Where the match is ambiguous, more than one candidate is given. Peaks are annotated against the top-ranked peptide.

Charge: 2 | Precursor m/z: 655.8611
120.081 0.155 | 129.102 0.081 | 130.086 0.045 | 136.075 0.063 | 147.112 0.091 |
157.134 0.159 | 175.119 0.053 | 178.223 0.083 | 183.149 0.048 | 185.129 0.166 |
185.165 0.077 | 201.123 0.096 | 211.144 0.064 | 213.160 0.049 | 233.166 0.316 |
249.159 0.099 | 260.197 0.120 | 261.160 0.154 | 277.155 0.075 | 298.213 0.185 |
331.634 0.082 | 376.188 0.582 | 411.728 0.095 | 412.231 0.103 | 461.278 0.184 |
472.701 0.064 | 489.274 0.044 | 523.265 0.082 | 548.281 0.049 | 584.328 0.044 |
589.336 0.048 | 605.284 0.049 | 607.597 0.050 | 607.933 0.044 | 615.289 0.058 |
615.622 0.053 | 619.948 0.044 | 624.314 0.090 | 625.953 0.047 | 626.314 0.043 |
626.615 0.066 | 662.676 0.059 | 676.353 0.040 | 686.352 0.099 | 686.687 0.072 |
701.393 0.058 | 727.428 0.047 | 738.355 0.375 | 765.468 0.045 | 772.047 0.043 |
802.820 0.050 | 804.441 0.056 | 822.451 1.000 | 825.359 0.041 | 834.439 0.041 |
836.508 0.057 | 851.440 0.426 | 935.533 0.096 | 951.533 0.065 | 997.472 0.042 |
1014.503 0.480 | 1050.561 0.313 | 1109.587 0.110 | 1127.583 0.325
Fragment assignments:
- y1 +K, 147.112
- y3 +HQ, 412.231
- y7, 822.451
- y7^2, 411.728
- y8 +I, 935.533
- y9 +D, 1050.561
- b2 +FI, 261.160
- b3 +D, 376.188
- b4 +I, 489.274
- y1-H2O, 129.102
- y1-NH3, 130.086
- y7-H2O, 804.441
- a2, 233.166
- int(PVVDH), 548.281
- Imm-F, 120.081
ID: FIDIPVVDHQK (99%)
Mods: none
Elemental formula: C61H95N15O17
Theoretical neutral mass: 1309.7030 Da
Precursor mass error: +3.5 ppm
Matched intensity: 40%
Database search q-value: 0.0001
Order not shown by the fragments: F1-I2, P5-D8, H9-Q10
Probably co-isolated: AILYLNTGYQR (2+, m/z 656.36): y1 175.119, b2 185.129, b3 298.213, b4 461.278, y4 523.265, y5 624.314, y6 738.355, y7 851.440, y8 1014.503, y9 1127.583

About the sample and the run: Digestion protease: trypsin. The mass spectrometer used was Orbitrap Fusion Lumos, with HCD as the fragmentation method.